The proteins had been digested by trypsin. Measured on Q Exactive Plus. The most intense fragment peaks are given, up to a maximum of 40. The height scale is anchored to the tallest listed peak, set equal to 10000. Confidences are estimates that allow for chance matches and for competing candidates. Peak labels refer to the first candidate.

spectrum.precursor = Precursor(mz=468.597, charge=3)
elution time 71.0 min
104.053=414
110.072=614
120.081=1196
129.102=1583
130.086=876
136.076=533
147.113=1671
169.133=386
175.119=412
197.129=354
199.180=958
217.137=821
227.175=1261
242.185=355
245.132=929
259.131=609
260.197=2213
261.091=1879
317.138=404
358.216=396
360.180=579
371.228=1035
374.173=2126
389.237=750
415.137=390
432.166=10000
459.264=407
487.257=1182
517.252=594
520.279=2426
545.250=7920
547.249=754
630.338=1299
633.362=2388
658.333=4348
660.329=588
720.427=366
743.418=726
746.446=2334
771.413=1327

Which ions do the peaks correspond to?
[(147.113, "y1 +K"), (260.197, "y2 +I"), (389.237, "y3 +E"), (520.279, "y4 +M"), (633.362, "y5 +L"), (746.446, "y6 +L"), (317.138, "b2 +RC(+57.02)"), (432.166, "b3 +D"), (545.250, "b4 +I"), (658.333, "b5 +I"), (771.413, "b6 +L"), (129.102, "y1-H2O"), (130.086, "y1-NH3"), (242.185, "y2-H2O"), (371.228, "y3-H2O"), (415.137, "b3-NH3"), (517.252, "a4"), (630.338, "a5"), (743.418, "a6"), (199.180, "int. II-CO"), (217.137, "int. LM-CO"), (227.175, "int. II"), (245.132, "int. LM"), (261.091, "int. ME"), (358.216, "int. LLM"), (374.173, "int. LME"), (487.257, "int. LLME"), (104.053, "imm. M")]

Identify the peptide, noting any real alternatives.
- RC(+57.02)DIILLMEIK	99%

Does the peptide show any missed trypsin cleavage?
The sequence shows 1: after R1.

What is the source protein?
Deoxyribonuclease 1L3 (DNASE1L3, A0AC11BCH0), residues 51 to 61; number of other genes with the same peptide: 1.

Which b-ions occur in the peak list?
b2, b3, b4, b5 and b6.